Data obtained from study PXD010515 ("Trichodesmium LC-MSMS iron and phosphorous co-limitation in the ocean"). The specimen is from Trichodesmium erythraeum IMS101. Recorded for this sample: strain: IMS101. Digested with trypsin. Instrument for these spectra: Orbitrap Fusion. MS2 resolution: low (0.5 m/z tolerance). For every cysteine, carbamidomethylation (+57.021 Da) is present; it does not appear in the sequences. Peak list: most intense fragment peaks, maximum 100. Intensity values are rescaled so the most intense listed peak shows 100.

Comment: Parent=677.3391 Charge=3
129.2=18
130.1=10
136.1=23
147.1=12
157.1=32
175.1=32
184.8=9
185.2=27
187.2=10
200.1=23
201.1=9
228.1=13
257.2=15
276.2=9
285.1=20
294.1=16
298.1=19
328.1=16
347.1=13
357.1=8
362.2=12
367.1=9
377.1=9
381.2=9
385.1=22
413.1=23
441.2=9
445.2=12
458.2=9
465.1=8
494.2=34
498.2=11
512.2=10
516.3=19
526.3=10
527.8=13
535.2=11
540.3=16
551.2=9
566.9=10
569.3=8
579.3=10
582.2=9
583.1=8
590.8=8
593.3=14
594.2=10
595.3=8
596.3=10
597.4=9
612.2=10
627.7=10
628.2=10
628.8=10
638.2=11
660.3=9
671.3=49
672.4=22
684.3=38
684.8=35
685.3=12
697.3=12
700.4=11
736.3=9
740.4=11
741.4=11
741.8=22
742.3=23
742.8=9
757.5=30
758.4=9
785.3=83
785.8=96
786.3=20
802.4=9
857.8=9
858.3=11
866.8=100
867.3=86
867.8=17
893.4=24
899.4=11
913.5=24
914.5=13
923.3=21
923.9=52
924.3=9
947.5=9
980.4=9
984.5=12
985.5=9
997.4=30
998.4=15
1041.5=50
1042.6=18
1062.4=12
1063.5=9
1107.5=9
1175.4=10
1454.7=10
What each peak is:
| m/z | ion |
|---|---|
| 175.1 | y1 +R |
| 276.2 | y2 +T |
| 377.1 | y3 +T |
| 540.3 | y4 +Y |
| 671.3 | y5 +M |
| 997.4 | y9 |
| 627.7 | y11²⁺ +TR |
| 684.3 | y12²⁺ +I |
| 741.8 | y13²⁺ +D |
| 785.8 | y14²⁺ +S |
| 866.8 | y15²⁺ +Y |
| 923.9 | y16²⁺ +L |
| 185.2 | b2 +AL |
| 298.1 | b3 +L |
| 157.1 | a2 or y1-H2O |
| 980.4 | y17²⁺ or y9-NH3 |
| 136.1 | immonium Y |
| 672.4 | y5 13C |
| 998.4 | y9 13C |
Sequence: ALLYSDITRPGGN[+0.9840]MYTTR
Reliability: 0.90
Modified residues: deamidation on N13; Formula: C88H140N24O29S; Error: +0.8 ppm; Bond coverage: 12 of 17; From protein: Allophycocyanin, beta subunit (Tery_3649, Q10YG1); Precursor neutral mass: 2028.995 Da